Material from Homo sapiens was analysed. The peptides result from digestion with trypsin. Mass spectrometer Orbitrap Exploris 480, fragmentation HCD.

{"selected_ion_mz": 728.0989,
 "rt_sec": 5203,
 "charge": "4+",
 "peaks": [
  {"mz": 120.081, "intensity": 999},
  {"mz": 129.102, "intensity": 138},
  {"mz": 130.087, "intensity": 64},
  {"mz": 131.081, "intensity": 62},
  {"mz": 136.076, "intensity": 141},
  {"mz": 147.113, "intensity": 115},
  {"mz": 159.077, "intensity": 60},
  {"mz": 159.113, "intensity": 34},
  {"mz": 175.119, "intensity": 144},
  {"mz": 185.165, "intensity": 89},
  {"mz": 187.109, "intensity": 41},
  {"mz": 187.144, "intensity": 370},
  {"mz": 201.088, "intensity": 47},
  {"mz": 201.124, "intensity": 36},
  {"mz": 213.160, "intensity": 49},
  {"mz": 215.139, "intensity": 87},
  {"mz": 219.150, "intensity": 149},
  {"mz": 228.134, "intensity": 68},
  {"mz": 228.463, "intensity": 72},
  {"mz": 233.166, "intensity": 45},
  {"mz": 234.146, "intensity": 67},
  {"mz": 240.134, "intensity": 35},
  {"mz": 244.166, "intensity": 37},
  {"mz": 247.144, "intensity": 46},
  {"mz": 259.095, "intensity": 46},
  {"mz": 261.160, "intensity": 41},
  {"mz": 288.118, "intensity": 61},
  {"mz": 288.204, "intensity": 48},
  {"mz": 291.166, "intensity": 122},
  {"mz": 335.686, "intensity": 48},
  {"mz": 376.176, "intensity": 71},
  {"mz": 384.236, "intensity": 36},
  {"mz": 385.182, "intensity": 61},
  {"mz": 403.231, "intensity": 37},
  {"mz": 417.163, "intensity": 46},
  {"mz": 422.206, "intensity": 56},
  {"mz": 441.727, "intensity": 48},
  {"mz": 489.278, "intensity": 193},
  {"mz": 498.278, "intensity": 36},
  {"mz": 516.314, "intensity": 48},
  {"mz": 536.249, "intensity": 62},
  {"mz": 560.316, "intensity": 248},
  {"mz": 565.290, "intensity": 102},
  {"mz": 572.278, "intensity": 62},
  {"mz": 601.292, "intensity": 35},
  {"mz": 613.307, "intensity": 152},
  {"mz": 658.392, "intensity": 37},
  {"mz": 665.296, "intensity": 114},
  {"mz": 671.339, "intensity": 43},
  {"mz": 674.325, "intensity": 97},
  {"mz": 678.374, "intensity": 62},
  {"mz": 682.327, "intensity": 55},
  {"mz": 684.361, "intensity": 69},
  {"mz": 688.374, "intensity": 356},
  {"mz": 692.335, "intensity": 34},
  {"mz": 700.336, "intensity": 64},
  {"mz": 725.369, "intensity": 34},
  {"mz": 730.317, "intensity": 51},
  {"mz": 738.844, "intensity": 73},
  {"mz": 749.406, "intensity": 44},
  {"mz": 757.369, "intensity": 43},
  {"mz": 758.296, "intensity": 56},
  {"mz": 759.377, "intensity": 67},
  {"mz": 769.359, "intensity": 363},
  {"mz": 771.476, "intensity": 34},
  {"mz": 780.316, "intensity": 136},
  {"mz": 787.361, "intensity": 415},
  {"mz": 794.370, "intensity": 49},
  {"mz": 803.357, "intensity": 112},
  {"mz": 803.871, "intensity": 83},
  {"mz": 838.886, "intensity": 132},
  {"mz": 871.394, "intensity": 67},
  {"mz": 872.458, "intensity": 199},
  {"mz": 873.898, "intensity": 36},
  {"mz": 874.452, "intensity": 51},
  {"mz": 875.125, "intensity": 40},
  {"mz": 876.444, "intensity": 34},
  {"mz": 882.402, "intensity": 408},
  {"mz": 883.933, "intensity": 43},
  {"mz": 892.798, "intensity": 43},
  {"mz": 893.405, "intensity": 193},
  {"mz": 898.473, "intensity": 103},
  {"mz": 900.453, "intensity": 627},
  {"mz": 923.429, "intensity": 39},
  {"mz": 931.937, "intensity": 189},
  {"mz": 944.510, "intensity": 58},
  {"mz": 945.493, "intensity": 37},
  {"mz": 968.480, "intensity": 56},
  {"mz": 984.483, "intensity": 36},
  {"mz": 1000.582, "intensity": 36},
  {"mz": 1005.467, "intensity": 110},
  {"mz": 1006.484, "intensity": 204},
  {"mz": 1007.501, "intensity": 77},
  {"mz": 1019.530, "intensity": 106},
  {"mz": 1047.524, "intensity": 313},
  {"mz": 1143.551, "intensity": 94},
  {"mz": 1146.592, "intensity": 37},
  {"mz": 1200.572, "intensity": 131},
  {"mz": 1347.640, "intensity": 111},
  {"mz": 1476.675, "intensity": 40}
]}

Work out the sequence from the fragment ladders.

The precursor is at m/z 728.0989, its charge is 4+, and its neutral mass is 2908.366 Da.

Start at 19.018 (water plus a proton) and follow the y series from the C-terminus:
y1 147.113: +128.095 = K
y2 234.146: +87.033 = S
y3 291.166: +57.020 = G
y4 422.206: +131.040 = M
y5 536.249: +114.043 = N
y6 665.296: +129.047 = E
y7 780.316: +115.020 = D
y8 893.405: +113.089 = L/I
y9 1006.484: +113.079 = L/I
y10 1143.551: +137.067 = H
y11 1200.572: +57.021 = G
y12 1347.640: +147.068 = F
y13 1476.675: +129.035 = E
What remains between the final y ion and the whole peptide (MH+)? 1432.70 = unidentified residues

Stepping through the b ions from the N-terminus, beginning from a proton (1.007):
b(n) 384.236: +383.229 = unidentified residues
b(n) 498.278: +114.042 = N
b(n) 613.307: +115.029 = D
b(n) 700.336: +87.029 = S
b(n) 787.361: +87.025 = S
b(n) 900.453: +113.092 = L/I
b(n) 1047.524: +147.071 = F
b(n) 1146.592: +99.068 = V

Between the cleavages of b 1146.592 and y 1476.675, by the precursor mass: 287.11 = maybe T + W; order not shown

Sequence with mass gaps: [383.229 Da]NDSSLFV[287.11 Da]EFGHLLDENMGSK. L is written for L/I.

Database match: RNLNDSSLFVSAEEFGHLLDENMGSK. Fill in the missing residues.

The gap of 383.229 is RNL, calculated 383.228.
The gap of 287.11 is SAE, calculated 287.112.
The peptide's calculated mass is 2908.366 Da.

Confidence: confident, 99%
Explained peaks:
| m/z | ion |
|---|---|
| 120.08 | imm F |
| 129.10 | y1-H2O |
| 130.09 | y1-NH3 |
| 131.08 | int SA-CO |
| 147.11 | y1 |
| 159.08 | int SA |
| 159.11 | int VS-CO |
| 187.11 | int VS |
| 201.09 | int AE |
| 201.12 | int SL |
| 219.15 | int FV-CO |
| 228.13 | int NL |
| 233.17 | int LF-CO |
| 234.15 | y2 |
| 247.14 | int FV |
| 259.10 | int EE |
| 261.16 | int LF |
| 288.12 | int SAE |
| 291.17 | y3 |
| 384.24 | b3 |
| 385.18 | b7-H2O^2+ |
| 417.16 | int SAEE |
| 422.21 | y4 |
| 441.73 | b8-H2O^2+ |
| 498.28 | b4 |
| 536.25 | y5 |
| 565.29 | b10-NH3^2+ |
| 572.28 | y10^2+ |
| 613.31 | b5 |
| 665.30 | y6 |
| 674.33 | y12^2+ |
| 682.33 | b6-H2O |
| 700.34 | b6 |
| 738.84 | y13^2+ |
| 759.38 | a7 |
| 769.36 | b7-H2O |
| 780.32 | y7 |
| 787.36 | b7 |
| 794.37 | y14-H2O^2+ |
| 803.36 | y14^2+ |
| 838.89 | y15^2+ |
| 872.46 | a8 |
| 873.90 | y16-NH3^2+ |
| 882.40 | y16^2+ |
| 883.93 | b16^2+ |
| 893.41 | y8 |
| 900.45 | b8 |
| 923.43 | y17-NH3^2+ |
| 931.94 | y17^2+ |
| 1005.47 | y18^2+ |
| 1006.48 | y9 |
| 1019.53 | a9 |
| 1047.52 | b9 |
| 1143.55 | y10 |
| 1146.59 | b10 |
| 1200.57 | y11 |
| 1347.64 | y12 |
| 1476.68 | y13 |